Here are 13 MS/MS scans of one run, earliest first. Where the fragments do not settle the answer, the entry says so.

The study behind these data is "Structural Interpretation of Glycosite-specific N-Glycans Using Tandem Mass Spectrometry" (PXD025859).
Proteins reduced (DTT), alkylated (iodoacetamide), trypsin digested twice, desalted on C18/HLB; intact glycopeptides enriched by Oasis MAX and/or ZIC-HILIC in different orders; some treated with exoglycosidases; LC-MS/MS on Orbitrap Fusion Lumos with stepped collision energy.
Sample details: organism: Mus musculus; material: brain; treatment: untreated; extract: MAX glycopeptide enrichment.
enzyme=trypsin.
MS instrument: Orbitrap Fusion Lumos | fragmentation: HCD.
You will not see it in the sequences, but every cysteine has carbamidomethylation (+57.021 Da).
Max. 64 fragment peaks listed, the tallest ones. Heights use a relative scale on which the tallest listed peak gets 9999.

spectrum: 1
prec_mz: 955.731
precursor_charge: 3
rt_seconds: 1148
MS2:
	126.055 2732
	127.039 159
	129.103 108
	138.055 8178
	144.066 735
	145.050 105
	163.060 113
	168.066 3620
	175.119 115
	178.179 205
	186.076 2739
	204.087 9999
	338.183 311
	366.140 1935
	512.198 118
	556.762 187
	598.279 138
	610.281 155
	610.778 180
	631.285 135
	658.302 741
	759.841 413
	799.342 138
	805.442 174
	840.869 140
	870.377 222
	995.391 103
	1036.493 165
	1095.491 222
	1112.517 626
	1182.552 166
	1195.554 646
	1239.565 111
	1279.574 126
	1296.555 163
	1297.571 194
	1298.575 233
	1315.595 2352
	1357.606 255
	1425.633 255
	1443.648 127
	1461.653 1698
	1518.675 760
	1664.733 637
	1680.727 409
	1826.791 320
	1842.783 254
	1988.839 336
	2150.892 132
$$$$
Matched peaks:
  138.055 HexNAc fragment
  144.066 HexNAc fragment
  168.066 HexNAc-2H2O
  175.119 y(1)
  186.076 HexNAc-H2O
  204.087 HexNAc
  338.183 y(2)
  366.140 HexHexNAc
  512.198 HexHexNAcFuc
  556.762 Y0 2+
  658.302 Y1 2+
  759.841 Y2 2+
  799.342 y(6)
  840.869 Y3 2+
  870.377 y(7)
  1112.517 Y0
  1315.595 Y1
  1461.653 Y1+Fuc
  1518.675 Y2
  1664.733 Y2+Fuc
  1680.727 Y3
  1842.783 Y4
Top hit: KNASNMEYR plus an N-glycan near 1753 Da; its composition is open [probable, 90%]

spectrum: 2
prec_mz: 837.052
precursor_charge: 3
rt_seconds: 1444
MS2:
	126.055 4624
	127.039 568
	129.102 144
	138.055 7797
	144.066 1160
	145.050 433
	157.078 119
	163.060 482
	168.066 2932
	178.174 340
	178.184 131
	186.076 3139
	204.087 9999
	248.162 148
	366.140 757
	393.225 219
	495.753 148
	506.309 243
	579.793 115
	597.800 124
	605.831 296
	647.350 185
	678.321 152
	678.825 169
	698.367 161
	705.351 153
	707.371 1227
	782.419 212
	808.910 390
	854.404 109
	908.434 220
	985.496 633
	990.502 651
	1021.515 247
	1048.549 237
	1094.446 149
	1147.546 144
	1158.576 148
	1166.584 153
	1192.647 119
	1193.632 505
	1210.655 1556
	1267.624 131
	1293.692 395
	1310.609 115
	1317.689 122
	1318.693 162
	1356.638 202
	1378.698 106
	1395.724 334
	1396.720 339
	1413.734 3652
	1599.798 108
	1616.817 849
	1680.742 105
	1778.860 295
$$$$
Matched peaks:
  129.102 a(2)
  138.055 HexNAc fragment
  144.066 HexNAc fragment
  168.066 HexNAc-2H2O
  186.076 HexNAc-H2O
  204.087 HexNAc
  248.162 y(2)
  366.140 HexHexNAc
  393.225 b(4)
  506.309 b(5)
  605.831 Y0 2+
  705.351 y(6)
  707.371 Y1 2+
  808.910 Y2 2+
  1210.655 Y0
  1413.734 Y1
  1616.817 Y2
  1778.860 Y3
Top hit: VGVHIN[Glycan:HexNAc4Hex3]NTQTK [probable, 90%]
Species: Mus musculus

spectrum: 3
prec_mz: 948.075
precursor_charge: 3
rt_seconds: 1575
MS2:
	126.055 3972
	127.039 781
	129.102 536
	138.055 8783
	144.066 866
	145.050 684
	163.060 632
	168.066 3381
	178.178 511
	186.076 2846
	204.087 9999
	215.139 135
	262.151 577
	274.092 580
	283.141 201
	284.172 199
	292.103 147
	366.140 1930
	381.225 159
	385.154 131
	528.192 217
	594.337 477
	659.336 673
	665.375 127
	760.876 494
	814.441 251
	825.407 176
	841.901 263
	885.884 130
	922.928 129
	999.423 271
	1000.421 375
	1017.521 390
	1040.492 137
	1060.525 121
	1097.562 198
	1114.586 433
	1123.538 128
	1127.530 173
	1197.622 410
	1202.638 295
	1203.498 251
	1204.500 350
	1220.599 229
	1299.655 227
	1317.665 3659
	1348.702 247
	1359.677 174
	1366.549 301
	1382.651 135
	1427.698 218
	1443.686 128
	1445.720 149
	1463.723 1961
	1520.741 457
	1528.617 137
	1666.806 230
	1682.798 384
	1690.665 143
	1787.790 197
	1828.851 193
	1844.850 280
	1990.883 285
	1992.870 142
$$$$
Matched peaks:
  138.055 HexNAc fragment
  144.066 HexNAc fragment
  168.066 HexNAc-2H2O
  186.076 HexNAc-H2O
  204.087 HexNAc
  262.151 y(2)
  283.141 b(3)-H2O
  366.140 HexHexNAc
  528.192 Hex2HexNAc
  659.336 Y1 2+
  760.876 Y2 2+
  814.441 y(7)
  841.901 Y3 2+
  922.928 Y4 2+
  1114.586 Y0
  1317.665 Y1
  1463.723 Y1+Fuc
  1520.741 Y2
  1666.806 Y2+Fuc
  1682.798 Y3
  1844.850 Y4
Top hit: DGKPLLNDSR with an N-glycan of about 1728 Da, composition not settled [probable, 90%]

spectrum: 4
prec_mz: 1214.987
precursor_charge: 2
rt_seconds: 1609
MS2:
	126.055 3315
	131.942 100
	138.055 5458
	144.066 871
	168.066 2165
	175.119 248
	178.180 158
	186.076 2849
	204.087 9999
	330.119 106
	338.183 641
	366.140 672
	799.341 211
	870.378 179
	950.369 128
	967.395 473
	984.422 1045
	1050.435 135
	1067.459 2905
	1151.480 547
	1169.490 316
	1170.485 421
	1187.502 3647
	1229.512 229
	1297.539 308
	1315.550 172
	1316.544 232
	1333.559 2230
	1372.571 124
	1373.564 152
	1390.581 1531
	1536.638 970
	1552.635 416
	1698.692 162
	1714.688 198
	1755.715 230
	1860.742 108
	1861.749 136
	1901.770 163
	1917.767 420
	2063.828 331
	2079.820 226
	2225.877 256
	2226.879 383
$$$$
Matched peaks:
  138.055 HexNAc fragment
  144.066 HexNAc fragment
  168.066 HexNAc-2H2O
  175.119 y(1)
  186.076 HexNAc-H2O
  204.087 HexNAc
  338.183 y(2)
  366.140 HexHexNAc
  799.341 y(6)
  870.378 y(7)
  984.422 Y0
  1187.502 Y1
  1333.559 Y1+Fuc
  1390.581 Y2
  1536.638 Y2+Fuc
  1552.635 Y3
  1714.688 Y4
Top hit: N[Glycan:HexNAc4Hex3Fuc1]ASNMEYR [probable, 90%]

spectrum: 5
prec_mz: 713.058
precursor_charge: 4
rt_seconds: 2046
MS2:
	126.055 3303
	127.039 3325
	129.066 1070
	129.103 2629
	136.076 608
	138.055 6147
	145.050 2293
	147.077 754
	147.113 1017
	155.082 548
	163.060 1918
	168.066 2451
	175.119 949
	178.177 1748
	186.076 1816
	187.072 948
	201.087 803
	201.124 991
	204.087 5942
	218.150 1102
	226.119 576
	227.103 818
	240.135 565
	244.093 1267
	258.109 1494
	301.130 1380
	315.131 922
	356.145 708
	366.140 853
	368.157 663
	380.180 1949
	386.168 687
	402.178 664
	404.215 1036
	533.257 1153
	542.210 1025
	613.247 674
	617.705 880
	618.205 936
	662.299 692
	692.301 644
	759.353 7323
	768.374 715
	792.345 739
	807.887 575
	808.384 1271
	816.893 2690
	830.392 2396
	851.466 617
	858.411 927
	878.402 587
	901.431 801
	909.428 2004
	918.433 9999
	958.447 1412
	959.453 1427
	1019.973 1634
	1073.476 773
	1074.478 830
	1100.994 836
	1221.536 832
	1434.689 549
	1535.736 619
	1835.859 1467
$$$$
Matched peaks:
  136.076 imm(Y)
  138.055 HexNAc fragment
  168.066 HexNAc-2H2O
  175.119 y(1)
  186.076 HexNAc-H2O
  204.087 HexNAc
  301.130 b(2)
  366.140 HexHexNAc
  368.157 int THE
  402.178 b(3)
  816.893 Y0 2+
  851.466 y(7)
  918.433 Y1 2+
  1019.973 Y2 2+
  1100.994 Y3 2+
  1835.859 Y1
Top hit: YHTHEN[Glycan:HexNAc2Hex5]GTLEIYR [probable, 90%]
Species: Mus musculus

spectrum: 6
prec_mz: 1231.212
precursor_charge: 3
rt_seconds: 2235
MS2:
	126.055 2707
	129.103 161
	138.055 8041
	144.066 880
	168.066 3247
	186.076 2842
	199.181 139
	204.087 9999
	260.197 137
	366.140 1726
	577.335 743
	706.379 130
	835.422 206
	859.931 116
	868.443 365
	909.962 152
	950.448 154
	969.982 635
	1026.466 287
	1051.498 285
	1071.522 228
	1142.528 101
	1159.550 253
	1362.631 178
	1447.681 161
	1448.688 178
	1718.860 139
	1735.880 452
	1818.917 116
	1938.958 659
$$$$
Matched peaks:
  129.103 y(1)-H2O
  138.055 HexNAc fragment
  144.066 HexNAc fragment
  168.066 HexNAc-2H2O
  186.076 HexNAc-H2O
  199.181 a(2)
  204.087 HexNAc
  260.197 y(2)
  366.140 HexHexNAc
  577.335 y(5)
  706.379 y(6)
  835.422 y(7)
  868.443 Y0 2+
  950.448 y(8)
  969.982 Y1 2+
  1051.498 y(9)
  1071.522 Y2 2+
  1142.528 b(10)-NH3
  1159.550 b(10)
  1735.880 Y0
  1938.958 Y1
Top hit: IISENKTDEEPGYIK carrying about 1956 Da of N-glycan of unsettled composition [probable, 90%]

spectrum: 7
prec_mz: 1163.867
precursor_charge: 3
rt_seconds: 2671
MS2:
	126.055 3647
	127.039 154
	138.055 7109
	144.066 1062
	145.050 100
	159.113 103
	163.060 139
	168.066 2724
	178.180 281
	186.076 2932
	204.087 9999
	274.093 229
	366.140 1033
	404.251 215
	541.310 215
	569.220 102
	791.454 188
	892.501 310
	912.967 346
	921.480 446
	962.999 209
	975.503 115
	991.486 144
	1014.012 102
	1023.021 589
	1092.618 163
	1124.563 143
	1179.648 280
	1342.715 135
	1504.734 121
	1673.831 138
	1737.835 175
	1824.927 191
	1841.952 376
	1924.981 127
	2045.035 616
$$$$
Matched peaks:
  138.055 HexNAc fragment
  144.066 HexNAc fragment
  159.113 y(3) 2+
  168.066 HexNAc-2H2O
  186.076 HexNAc-H2O
  204.087 HexNAc
  366.140 HexHexNAc
  404.251 y(4)
  541.310 y(5)
  791.454 y(7)
  892.501 y(8)
  921.480 Y0 2+
  1023.021 Y1 2+
  1092.618 y(10)
  1124.563 Y2 2+
  1179.648 y(11)
  1342.715 y(12)
  1841.952 Y0
  2045.035 Y1
Top hit: SVAQNYSSITHLHSIGK, glycosylated (about 1648 Da of glycan, composition uncertain) [probable, 90%]

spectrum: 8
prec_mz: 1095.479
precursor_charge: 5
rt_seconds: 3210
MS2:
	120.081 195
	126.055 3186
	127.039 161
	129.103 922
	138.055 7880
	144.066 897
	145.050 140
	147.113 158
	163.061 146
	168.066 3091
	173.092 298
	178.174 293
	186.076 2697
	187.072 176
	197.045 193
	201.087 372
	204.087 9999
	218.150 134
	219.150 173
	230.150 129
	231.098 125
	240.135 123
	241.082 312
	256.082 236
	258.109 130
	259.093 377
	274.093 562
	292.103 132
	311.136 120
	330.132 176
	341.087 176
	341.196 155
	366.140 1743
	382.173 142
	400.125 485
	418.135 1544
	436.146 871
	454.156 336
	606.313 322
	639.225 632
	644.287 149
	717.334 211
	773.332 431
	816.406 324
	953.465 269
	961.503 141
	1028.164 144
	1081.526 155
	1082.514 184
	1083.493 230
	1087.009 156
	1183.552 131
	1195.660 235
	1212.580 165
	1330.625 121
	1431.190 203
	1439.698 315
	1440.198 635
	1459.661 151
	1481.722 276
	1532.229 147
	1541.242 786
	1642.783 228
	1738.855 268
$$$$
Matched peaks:
  120.081 imm(F)
  129.103 y(1)-H2O
  138.055 HexNAc fragment
  144.066 HexNAc fragment
  147.113 y(1)
  168.066 HexNAc-2H2O
  173.092 int AT
  186.076 HexNAc-H2O
  187.072 int GE
  204.087 HexNAc
  219.150 a(2)
  274.093 NeuAc-H2O
  292.103 NeuAc
  341.196 y(3)
  366.140 HexHexNAc
  606.313 y(5)
  717.334 b(6)
  816.406 b(7)
  953.465 b(8)
  961.503 y(8)
  1081.526 b(10)
  1439.698 Y0 2+
  1440.198 Y0 2+ M+1
  1541.242 Y1 2+
  1642.783 Y2 2+
Top hit: VFFGEHVHGATINFTMENQIHQHGK plus an N-glycan near 2595 Da; its composition is open [probable, 90%]

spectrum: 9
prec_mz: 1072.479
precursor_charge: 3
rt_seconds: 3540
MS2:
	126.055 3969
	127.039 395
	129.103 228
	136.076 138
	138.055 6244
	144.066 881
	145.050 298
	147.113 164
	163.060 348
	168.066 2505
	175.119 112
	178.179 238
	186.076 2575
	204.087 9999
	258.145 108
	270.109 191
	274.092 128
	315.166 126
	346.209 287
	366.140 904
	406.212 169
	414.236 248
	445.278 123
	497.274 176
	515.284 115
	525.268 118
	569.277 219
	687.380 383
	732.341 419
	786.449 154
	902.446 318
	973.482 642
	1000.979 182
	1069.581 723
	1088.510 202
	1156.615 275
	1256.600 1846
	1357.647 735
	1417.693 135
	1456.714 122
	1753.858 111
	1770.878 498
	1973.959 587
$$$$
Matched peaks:
  129.103 y(1)-H2O
  136.076 imm(Y)
  138.055 HexNAc fragment
  144.066 HexNAc fragment
  147.113 y(1)
  168.066 HexNAc-2H2O
  186.076 HexNAc-H2O
  204.087 HexNAc
  315.166 b(3)
  366.140 HexHexNAc
  406.212 y(3)
  414.236 b(4)
  497.274 b(5)-H2O
  515.284 b(5)
  525.268 int PADAGI
  569.277 y(4)
  732.341 y(5)
  902.446 y(7)
  973.482 y(8)
  1088.510 y(9)
  1256.600 y(11)
  1357.647 y(12)
  1456.714 y(13)
  1770.878 Y0
  1973.959 Y1
Top hit: ISNVTPADAGIYYCVK with an N-glycan of about 1445 Da, composition not settled [probable, 90%]

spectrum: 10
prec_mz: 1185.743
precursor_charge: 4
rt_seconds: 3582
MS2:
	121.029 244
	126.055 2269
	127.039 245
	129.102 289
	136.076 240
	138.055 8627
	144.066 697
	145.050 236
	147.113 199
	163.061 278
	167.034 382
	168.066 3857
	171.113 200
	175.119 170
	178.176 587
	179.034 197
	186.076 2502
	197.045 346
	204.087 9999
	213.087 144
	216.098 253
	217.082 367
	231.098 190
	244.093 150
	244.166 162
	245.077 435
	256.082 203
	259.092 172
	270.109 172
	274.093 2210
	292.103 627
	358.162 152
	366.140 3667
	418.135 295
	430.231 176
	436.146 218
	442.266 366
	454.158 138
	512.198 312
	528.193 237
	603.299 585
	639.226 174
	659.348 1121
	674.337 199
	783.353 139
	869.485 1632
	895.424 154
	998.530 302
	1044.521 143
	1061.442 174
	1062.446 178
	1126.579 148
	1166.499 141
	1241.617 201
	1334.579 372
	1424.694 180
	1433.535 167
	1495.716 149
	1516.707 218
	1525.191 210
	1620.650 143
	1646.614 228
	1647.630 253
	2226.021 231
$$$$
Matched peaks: none made
Top hit: unassigned

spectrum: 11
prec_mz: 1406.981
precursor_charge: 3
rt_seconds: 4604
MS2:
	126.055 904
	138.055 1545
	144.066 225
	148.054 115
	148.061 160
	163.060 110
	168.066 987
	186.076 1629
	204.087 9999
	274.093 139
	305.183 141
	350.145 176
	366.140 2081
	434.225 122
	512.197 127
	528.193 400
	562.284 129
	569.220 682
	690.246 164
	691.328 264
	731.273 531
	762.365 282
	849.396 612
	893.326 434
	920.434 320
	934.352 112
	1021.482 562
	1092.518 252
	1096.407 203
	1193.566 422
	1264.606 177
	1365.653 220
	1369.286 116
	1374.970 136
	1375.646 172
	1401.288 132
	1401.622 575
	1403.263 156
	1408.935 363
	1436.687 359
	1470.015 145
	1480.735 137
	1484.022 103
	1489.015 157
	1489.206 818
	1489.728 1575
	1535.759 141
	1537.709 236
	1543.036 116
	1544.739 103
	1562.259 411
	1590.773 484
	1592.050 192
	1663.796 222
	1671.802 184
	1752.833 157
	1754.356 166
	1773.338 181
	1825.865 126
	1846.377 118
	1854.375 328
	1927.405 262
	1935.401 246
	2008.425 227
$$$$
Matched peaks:
  138.055 HexNAc fragment
  144.066 HexNAc fragment
  168.066 HexNAc-2H2O
  186.076 HexNAc-H2O
  204.087 HexNAc
  305.183 y(3)
  366.140 HexHexNAc
  434.225 y(4)
  512.197 HexHexNAcFuc
  528.193 Hex2HexNAc
  562.284 y(5)
  691.328 y(6)
  762.365 y(7)
  849.396 y(8)
  920.434 y(9)
  1021.482 y(10)
  1092.518 y(11)
  1193.566 y(12)
  1264.606 y(13)
  1365.653 y(14)
  1436.687 y(15)
  1535.759 y(16)
  1562.259 Y1+Fuc 2+
  1590.773 Y2 2+
  1663.796 Y2+Fuc 2+
  1671.802 Y3 2+
  1752.833 Y4 2+
Top hit: LNPN[Glycan:HexNAc4Hex3Fuc1]VTLDGDSLVATATATASAEQEGTK [probable, 90%]
Species: Mus musculus

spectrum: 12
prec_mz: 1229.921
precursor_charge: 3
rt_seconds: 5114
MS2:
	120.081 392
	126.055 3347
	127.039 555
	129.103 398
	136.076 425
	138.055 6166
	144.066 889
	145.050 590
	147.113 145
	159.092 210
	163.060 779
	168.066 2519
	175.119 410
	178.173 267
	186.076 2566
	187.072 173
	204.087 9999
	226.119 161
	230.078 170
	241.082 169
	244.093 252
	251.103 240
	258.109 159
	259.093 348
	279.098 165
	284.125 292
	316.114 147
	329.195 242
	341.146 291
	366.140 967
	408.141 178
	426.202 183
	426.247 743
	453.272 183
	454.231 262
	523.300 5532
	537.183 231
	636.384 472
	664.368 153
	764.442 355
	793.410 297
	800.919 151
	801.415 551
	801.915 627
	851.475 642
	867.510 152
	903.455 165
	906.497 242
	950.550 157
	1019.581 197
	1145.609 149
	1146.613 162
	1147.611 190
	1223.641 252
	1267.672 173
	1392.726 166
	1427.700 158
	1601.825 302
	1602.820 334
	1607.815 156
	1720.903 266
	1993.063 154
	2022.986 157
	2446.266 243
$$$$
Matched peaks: none made
Top hit: unassigned

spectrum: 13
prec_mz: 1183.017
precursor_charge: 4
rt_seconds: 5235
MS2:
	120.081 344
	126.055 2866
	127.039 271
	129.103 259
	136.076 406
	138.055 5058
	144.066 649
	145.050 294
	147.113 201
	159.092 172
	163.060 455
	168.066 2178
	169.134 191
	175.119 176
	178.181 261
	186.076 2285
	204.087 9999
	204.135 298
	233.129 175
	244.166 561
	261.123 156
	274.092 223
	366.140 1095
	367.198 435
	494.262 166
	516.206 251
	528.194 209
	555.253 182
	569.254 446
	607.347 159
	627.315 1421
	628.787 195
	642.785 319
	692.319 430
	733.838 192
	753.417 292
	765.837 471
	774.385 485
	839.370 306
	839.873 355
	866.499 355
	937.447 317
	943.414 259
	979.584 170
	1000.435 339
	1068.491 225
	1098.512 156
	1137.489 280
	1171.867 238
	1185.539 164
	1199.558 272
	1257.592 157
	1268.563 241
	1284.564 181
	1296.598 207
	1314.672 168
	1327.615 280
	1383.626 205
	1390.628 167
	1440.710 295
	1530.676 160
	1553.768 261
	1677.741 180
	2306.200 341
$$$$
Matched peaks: none made
Top hit: no reliable match